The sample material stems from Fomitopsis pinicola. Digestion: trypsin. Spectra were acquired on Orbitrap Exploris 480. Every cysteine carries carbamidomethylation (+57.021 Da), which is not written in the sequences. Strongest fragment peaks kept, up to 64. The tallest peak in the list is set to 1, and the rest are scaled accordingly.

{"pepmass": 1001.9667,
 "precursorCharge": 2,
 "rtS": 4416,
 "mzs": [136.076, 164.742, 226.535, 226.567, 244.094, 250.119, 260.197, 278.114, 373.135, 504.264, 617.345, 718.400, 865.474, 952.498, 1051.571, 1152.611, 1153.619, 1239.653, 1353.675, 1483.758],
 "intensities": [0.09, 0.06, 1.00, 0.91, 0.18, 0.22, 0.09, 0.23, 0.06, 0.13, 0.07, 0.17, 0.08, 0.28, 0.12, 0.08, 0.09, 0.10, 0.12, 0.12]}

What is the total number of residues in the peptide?
Length: 17 residues.

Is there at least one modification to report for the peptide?
No modification to report.

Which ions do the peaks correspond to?
y2	260.197
y4	504.264
y5	617.345
y6	718.400
y7	865.474
y8	952.498
y9	1051.571
y10	1152.611
y11	1239.653
y12	1353.675
b2	278.114
a2	250.119
int(NE)	244.094
int(NEE)	373.135
imm. Y	136.076
y10 isotope	1153.619

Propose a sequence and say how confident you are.
NYNEENSTVSFTLEDLK
Chance of being right: 99%

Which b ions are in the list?
b2.

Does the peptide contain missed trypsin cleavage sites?
Count: 0.

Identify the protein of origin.
Metalloprotease (FOMPIDRAFT_159018, S8FVW8, Fomitopsis schrenkii), residues 260 to 276.